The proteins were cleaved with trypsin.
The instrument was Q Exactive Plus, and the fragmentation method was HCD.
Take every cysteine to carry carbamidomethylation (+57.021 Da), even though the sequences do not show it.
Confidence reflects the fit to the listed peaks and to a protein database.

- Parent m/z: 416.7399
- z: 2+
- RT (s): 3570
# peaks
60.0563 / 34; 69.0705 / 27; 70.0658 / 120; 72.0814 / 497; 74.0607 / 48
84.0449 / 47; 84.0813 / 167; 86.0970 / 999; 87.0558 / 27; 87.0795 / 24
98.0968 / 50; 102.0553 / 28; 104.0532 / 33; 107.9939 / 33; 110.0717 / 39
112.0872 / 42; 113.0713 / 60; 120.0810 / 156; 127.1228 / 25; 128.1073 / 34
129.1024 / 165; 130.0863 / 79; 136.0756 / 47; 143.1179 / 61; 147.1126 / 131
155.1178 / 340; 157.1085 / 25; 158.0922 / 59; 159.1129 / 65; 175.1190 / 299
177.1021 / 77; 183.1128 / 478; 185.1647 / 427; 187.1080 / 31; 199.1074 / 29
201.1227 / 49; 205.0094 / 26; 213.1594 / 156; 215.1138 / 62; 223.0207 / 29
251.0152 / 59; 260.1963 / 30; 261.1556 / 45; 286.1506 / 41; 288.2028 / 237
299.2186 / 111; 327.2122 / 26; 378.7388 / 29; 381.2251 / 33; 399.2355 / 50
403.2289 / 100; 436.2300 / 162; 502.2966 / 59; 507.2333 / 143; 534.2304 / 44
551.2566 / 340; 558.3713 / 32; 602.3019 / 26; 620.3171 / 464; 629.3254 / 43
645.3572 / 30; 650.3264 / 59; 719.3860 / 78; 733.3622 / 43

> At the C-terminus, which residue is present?
R = arginine.

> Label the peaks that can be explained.
y1+ +R	175.1190
y4+ +SNM	507.2333
y5+ +L	620.3171
y6+ +V	719.3860
b2+ +IV	213.1594
y1-H2O+	157.1085
y1-NH3+	158.0922
y5-H2O+	602.3019
a2+	185.1647
int(LS-H2O)	183.1128
int(LS)	201.1227
immonium V	72.0814
immonium L/I	86.0970
immonium N	87.0558
immonium M	104.0532
immonium R-NH3	112.0872

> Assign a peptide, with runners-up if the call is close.
IVLSNMR
Est. probability: 0.95

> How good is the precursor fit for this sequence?
The computed m/z is 416.7391; the error is therefore +1.9 ppm.

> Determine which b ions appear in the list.
b2.